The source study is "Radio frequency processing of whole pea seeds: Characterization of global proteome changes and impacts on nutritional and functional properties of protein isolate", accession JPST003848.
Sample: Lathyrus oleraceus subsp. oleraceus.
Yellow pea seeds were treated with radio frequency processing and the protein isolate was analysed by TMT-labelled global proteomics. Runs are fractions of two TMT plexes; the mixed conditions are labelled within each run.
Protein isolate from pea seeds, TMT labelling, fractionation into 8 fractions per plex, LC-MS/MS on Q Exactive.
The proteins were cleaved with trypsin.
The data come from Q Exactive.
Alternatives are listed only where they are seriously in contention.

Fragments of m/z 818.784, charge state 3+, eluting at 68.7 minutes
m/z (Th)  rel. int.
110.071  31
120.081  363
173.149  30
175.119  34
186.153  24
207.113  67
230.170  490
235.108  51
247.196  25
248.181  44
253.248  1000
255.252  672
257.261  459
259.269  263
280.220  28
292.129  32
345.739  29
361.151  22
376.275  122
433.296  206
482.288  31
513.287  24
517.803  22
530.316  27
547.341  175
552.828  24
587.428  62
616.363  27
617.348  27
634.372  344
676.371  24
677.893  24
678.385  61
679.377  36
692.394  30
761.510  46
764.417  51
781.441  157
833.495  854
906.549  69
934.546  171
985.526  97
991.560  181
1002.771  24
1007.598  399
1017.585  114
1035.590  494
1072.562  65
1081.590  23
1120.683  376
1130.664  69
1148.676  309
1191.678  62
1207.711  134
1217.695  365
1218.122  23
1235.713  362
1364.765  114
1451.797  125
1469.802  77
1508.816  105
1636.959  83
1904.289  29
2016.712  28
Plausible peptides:
- [+229.1629]-K[+229.1629]MDTTLSFSGFFSNGK[+229.1629] (prob. 0.99)
Formula: C103[13C]12H179N22[15N]3O31S | Theoretical neutral mass: 2453.3233 Da | Intensity explained: 65% | Backbone bonds with an ion: 13 of 15 | From protein: Pectin acetylesterase (KIW84_043262, A0A9D4XHF5) | Position in protein: 93-108 | Organism: Pisum sativum
What each peak is: imm. F (120.081), internal SF-CO (207.113), cleaved tag (230.170), internal SF (235.108), internal FSG (292.129), y1+ (376.275), y2+ (433.296), y3-NH3+ (530.316), y3+ (547.341), b1+ (587.428), y4-H2O+ (616.363), y4-NH3+ (617.348), y4+ (634.372), y5-NH3+ (764.417), y5+ (781.441), b3+ (833.495), a4+ (906.549), b4+ (934.546), y7+ (985.526), a5+ (1007.598), b5-H2O+ (1017.585), b5+ (1035.590), y8+ (1072.562), a6+ (1120.683), b6-H2O+ (1130.664), b6+ (1148.676), a7+ (1207.711), b7-H2O+ (1217.695), b7+ (1235.713), b8-H2O+ (1364.765), b9-H2O+ (1451.797), b9+ (1469.802), b10-H2O+ (1508.816)